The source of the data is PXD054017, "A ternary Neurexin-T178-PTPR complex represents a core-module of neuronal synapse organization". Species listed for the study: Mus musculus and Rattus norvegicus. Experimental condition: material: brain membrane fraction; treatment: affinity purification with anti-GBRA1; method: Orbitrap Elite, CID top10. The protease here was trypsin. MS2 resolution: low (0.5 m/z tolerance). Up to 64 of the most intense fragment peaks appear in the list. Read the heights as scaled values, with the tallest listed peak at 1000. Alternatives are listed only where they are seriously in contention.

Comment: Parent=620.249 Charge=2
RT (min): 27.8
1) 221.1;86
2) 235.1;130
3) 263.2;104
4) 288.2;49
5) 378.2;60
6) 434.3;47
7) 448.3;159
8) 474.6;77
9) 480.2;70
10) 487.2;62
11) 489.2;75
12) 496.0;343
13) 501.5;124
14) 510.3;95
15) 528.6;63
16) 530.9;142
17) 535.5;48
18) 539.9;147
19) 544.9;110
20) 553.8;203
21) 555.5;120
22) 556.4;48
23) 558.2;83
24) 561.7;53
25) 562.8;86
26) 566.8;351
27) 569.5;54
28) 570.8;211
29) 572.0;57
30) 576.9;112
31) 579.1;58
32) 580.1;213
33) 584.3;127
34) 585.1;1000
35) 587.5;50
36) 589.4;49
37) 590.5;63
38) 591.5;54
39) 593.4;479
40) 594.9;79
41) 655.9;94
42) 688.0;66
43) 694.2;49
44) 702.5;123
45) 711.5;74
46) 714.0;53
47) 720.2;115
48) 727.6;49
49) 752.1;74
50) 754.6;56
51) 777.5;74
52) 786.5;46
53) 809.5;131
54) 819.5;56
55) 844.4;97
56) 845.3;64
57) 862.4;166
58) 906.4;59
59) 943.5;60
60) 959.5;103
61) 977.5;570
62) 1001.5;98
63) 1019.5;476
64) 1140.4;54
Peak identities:
977.5  y9
1019.5  b9
570.8  y10²⁺
553.8  b10²⁺
862.4  y8
702.5  y7
263.2  b2
959.5  y9-H2O
1001.5  b9-H2O
844.4  y8-H2O
510.3  a4
221.1  y2
845.3  y8-H2O M+1
378.2  b3
906.4  b8
819.5  b7
1140.4  y10
Matches: {"VYDC(+57.02)GSHSLSD": "almost certain, 99%"}
PTMs: carbamidomethylation on C4
Formula: C50H74N14O21S
Intensity explained: 31%
Cleavages seen: 8 of 10
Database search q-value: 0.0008
Precursor neutral mass: 1238.483 Da
Residues whose order the peaks leave open: G5-H7